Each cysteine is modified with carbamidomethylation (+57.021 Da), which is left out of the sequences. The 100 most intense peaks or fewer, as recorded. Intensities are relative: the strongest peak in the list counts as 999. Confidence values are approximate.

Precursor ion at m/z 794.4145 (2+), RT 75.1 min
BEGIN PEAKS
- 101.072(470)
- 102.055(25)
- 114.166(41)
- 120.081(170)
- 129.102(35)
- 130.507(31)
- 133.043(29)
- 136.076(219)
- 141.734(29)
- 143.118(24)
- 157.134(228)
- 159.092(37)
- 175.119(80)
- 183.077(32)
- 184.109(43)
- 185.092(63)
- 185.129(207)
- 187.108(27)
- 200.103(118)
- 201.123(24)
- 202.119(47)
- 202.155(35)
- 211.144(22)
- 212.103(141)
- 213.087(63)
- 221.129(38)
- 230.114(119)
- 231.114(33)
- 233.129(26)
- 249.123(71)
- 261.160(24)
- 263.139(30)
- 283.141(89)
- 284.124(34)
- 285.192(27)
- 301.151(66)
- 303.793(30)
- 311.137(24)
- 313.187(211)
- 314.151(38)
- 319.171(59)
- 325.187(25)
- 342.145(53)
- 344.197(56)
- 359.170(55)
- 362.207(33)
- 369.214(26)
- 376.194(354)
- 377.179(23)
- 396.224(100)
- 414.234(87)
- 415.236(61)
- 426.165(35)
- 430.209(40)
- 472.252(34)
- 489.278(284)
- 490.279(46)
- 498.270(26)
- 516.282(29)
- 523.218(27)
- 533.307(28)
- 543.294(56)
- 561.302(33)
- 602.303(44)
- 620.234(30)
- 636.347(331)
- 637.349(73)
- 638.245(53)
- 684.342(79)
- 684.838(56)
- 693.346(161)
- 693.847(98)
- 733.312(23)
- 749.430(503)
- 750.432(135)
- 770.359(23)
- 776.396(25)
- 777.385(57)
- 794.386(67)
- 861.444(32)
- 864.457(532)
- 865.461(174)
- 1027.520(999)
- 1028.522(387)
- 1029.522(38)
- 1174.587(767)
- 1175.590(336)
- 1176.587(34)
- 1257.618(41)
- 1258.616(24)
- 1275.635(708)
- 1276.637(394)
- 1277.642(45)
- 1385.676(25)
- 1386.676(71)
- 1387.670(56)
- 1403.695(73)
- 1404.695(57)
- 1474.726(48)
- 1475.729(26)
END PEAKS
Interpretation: LAQTFYDLFLGGSR (0.99)
PTMs: none
Formula: C74H110N18O21
Backbone bonds with an ion: 12 of 13
From protein: chitinase (LOC116307000, A0A6P8J0J2)
Precursor neutral mass: 1586.814 Da
Peak labels: 101.072 (imm. Q) | 120.081 (imm. F) | 136.076 (imm. Y) | 157.134 (a2) | 175.119 (y1) | 185.129 (b2) | 200.103 (int(AQ)) | 202.119 (int(QT-CO)) | 212.103 (int(QT-H2O)) | 221.129 (int(TF-CO)) | 230.114 (int(QT)) | 231.114 (int(TF-H2O)) | 249.123 (int(TF)) | 261.160 (int(LF)) | 283.141 (int(AQT-H2O)) | 285.192 (a3) | 301.151 (int(AQT)) | 311.137 (int(FY)) | 313.187 (b3) | 319.171 (y3) | 359.170 (y4-NH3) | 376.194 (y4) | 377.179 (int(QTF)) | 396.224 (b4-H2O) | 414.234 (b4) | 426.165 (int(FYD)) | 472.252 (y5-NH3) | 489.278 (y5) | 490.279 (y5 isotope) | 533.307 (a5) | 543.294 (b5-H2O) | 561.302 (b5) | 636.347 (y6) | 637.349 (y6 isotope) | 693.346 (y12-H2O++) | 693.847 (y12-H2O++ isotope) | 749.430 (y7) | 750.432 (y7 isotope) | 864.457 (y8) | 865.461 (y8 isotope) | 1027.520 (y9) | 1028.522 (y9 isotope) | 1029.522 (y9 2nd isotope) | 1174.587 (y10) | 1175.590 (y10 isotope) | 1176.587 (y10 2nd isotope) | 1257.618 (y11-H2O) | 1258.616 (y11-H2O isotope) | 1275.635 (y11) | 1276.637 (y11 isotope) | 1277.642 (y11 2nd isotope) | 1385.676 (y12-H2O) | 1386.676 (y12-NH3) | 1387.670 (y12-NH3 isotope) | 1403.695 (y12) | 1404.695 (y12 isotope) | 1474.726 (y13) | 1475.729 (y13 isotope)

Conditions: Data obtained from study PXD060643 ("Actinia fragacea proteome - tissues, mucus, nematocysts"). The sample originates from Actinia fragacea. Recorded for this sample: extract: SDT buffer protein extract, trypsin digest. The proteins had been digested by trypsin. Fragmentation by HCD; spectra measured on Q Exactive HF.